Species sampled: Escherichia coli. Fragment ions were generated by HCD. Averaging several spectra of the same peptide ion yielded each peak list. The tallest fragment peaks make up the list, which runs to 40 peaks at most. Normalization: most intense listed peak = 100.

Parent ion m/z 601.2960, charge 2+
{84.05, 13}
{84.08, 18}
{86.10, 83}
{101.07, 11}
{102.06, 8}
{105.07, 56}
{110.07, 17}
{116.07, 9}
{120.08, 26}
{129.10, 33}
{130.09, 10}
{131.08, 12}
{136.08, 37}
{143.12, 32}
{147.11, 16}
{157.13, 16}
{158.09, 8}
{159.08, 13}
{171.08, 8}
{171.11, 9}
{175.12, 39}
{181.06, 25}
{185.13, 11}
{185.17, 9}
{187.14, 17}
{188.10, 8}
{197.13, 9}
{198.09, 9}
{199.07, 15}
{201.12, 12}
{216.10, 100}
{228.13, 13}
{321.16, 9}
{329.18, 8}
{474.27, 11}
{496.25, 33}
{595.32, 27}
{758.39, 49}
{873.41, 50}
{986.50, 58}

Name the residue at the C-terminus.
R, that is, arginine.

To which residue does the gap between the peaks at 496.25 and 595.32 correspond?
gap=99.07; residue=valine (V); residue mass=99.07

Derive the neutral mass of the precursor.
The calculation (m/z − 1.00728) × 2 returns 1200.577 Da.

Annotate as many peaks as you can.
175.12 = y1 | 496.25 = y4 | 595.32 = y5 | 758.39 = y6 | 873.41 = y7 | 986.50 = y8 | 216.10 = b2 | 329.18 = b3 | 158.09 = y1-NH3 | 321.16 = y2-NH3 | 198.09 = b2-H2O | 199.07 = b2-NH3 | 188.10 = a2 | 131.08 = internal SA-CO | 159.08 = internal SA | 84.05 = imm Q-NH3 | 86.10 = imm L/I | 101.07 = imm Q | 136.08 = imm Y

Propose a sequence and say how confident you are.
SQLDYVSAYR
ID confidence: 0.99
Not ruled out: none found

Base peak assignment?
The signal at m/z 216.10 corresponds to b2, namely the first 2 residues (SQ), charge 1+.

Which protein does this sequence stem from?
Type I restriction enzyme EcoKI endonuclease subunit (hsdR, P08956), residues 595 to 604.

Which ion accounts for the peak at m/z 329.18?
m/z 329.18 = b3; the first 3 residues (SQL), charge 1+.

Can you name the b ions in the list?
b2 and b3.